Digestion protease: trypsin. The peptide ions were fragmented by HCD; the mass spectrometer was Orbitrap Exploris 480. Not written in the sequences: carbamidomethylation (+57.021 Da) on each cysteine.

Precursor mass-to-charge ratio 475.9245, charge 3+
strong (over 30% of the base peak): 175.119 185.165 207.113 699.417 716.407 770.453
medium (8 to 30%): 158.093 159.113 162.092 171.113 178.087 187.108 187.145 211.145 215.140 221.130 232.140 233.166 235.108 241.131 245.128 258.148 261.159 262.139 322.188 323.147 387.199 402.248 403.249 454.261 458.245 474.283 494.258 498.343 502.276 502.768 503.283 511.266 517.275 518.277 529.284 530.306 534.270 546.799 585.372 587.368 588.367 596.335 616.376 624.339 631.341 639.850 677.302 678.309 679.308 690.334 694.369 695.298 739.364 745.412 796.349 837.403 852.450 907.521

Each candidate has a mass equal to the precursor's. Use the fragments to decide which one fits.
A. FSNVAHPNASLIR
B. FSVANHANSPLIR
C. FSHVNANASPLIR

Answer B: FSVANHANSPLIR.

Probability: 99%
Interpreted peaks:
y(1)-17 158.093
internal SV-28 159.113
internal VA 171.113
y(1) 175.119
internal SV 187.108
a(2) 207.113
internal PL 211.145
b(2) 235.108
internal ANH 323.147
b(4)-18 387.199
y(8)^2+ 454.261
y(4) 498.343
y(9)-18^2+ 502.276
y(9)-17^2+ 502.768
y(10)^2+ 546.799
y(5) 585.372
y(11)^2+ 596.335
y(12)-17^2+ 631.341
y(12)^2+ 639.850
y(6) 699.417
y(7) 770.453
y(8) 907.521